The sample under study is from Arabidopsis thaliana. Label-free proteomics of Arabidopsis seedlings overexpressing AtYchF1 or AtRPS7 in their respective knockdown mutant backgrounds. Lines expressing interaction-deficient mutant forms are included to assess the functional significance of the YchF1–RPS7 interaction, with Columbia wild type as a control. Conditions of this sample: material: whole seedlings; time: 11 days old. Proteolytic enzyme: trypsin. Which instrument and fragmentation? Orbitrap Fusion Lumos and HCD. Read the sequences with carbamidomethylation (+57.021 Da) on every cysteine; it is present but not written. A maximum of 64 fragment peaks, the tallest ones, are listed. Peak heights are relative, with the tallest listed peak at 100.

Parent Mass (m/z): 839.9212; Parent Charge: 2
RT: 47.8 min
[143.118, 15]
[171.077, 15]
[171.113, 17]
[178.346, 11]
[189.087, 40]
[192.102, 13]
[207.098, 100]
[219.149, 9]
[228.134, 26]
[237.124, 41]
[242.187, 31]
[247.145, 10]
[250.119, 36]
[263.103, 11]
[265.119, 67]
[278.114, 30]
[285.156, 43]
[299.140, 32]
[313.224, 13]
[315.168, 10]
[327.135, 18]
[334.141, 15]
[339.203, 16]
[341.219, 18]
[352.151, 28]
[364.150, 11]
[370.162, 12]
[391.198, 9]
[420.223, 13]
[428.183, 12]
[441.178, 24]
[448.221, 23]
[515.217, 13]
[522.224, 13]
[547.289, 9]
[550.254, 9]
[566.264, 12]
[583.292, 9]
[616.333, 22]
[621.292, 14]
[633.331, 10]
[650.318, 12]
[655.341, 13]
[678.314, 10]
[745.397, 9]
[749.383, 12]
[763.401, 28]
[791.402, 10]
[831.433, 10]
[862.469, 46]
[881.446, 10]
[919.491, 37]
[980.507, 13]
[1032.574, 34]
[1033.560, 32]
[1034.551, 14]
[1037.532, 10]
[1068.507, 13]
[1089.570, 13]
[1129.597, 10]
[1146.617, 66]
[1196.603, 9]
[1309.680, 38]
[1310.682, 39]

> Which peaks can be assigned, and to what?
ion	m/z
y(2) +TS	207.098
y(3) +Y	370.162
b(2) +LK	242.187
b(3) +A	313.224
b(6) +STD	616.333
b(7) +F	763.401
b(8) +V	862.469
b(9) +G	919.491
b(10) +L	1032.574
b(11) +N	1146.617
b(12) +Y	1309.680
b(12)^2+	655.341
y(2)-18	189.087
y(3)-18	352.151
y(4)-18	515.217
b(11)-17	1129.597
int. GLN	285.156
int. TDF	364.150
int. LNY	391.198
int. YYT	428.183
int. NYY	441.178
int. GLNY	448.221
b(12) M+1	1310.682

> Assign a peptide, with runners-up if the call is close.
LKASTDFVGLNYYTS (prob. 0.99)

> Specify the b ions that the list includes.
b2, b3, b6, b7, b8, b9, b10, b11 and b12.

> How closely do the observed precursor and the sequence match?
With a calculated m/z of 839.9198, the error comes to +1.7 ppm.

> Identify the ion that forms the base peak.
Peak m/z 207.098 -> y(2): the last 2 residues (TS), charge 1+.

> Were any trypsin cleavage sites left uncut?
1 found, after K2.